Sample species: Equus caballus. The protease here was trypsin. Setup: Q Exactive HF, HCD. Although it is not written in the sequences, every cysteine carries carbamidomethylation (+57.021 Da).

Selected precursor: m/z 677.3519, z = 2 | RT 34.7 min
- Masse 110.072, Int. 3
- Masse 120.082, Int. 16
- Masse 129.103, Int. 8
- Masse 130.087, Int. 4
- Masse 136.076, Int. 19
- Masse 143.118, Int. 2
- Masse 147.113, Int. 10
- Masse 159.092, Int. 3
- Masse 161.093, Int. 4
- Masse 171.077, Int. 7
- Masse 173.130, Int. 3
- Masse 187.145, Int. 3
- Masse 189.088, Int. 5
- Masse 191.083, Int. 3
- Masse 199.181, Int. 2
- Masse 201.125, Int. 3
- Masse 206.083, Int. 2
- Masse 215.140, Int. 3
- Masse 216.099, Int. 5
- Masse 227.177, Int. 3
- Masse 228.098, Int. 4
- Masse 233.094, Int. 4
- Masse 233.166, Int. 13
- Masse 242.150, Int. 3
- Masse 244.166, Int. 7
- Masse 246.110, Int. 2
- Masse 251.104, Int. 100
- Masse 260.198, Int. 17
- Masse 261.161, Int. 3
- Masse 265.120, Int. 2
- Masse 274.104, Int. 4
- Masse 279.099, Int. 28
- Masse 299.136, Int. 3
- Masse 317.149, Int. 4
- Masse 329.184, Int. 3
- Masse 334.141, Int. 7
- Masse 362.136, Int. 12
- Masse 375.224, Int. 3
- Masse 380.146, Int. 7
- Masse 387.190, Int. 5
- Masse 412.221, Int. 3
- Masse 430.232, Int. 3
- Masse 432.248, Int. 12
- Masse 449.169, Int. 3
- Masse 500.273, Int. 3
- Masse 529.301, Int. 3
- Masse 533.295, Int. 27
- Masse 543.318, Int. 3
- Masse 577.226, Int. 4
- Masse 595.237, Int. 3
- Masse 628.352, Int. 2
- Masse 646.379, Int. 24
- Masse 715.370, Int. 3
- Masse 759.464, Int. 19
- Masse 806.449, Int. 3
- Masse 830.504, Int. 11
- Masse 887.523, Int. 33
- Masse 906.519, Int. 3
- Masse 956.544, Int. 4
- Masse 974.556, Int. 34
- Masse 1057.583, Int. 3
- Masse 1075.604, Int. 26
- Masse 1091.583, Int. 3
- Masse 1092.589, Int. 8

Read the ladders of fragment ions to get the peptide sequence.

A precursor at m/z 677.3519 with charge 2+ means a neutral mass of 1352.689 Da.

y series, C-terminal residue first, counted from water plus a proton (19.018):
y1 147.113: +128.095 = K
y2 260.198: +113.085 = L/I
y3 375.224: +115.026 = D
y4 432.248: +57.024 = G
y5 533.295: +101.047 = T
y6 646.379: +113.084 = L/I
y7 759.464: +113.085 = L/I
y8 830.504: +71.040 = A
y9 887.523: +57.019 = G
y10 974.556: +87.033 = S
y11 1075.604: +101.048 = T
Mass difference, last y ion to MH+: 278.09 = a gap that could be D + Y, or F + M, or M + M(+15.99)

b series read N-terminus first; origin at a proton (1.007):
b2 279.099: +278.092 = a gap that could be D + Y, or F + M, or M + M(+15.99)
b3 380.146: +101.047 = T
b? 595.237: +215.091 = a gap that could be N + T, or Q + S

From these steps alone: [278.092]TSGALLTGDLK. I and L are not distinguished.

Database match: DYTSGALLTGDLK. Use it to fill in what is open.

278.092 = DY (calculated 278.090)
Whole peptide: calculated 1352.682 Da, measured 1352.689.

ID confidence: 99%
Interpreted peaks:
147.11 y1
260.20 y2
375.22 y3
432.25 y4
533.30 y5
646.38 y6
759.46 y7
830.50 y8
887.52 y9
974.56 y10
1075.60 y11
279.10 b2
380.15 b3
595.24 b6
129.10 y1-H2O
130.09 y1-NH3
956.54 y10-H2O
529.30 y11-H2O^2+
362.14 b3-H2O
449.17 b4-H2O
577.23 b6-H2O
251.10 a2
161.09 int TS-CO
171.08 int TS-H2O
187.15 int LT-CO
189.09 int TS
199.18 int LL-CO
215.14 int LT
216.10 int SGA
227.18 int LL
228.10 int TSG-H2O
242.15 int GAL
246.11 int TSG
265.12 int YT
274.10 int TGD
317.15 int TSGA
329.18 int SGAL
387.19 int LTGD
136.08 Y immonium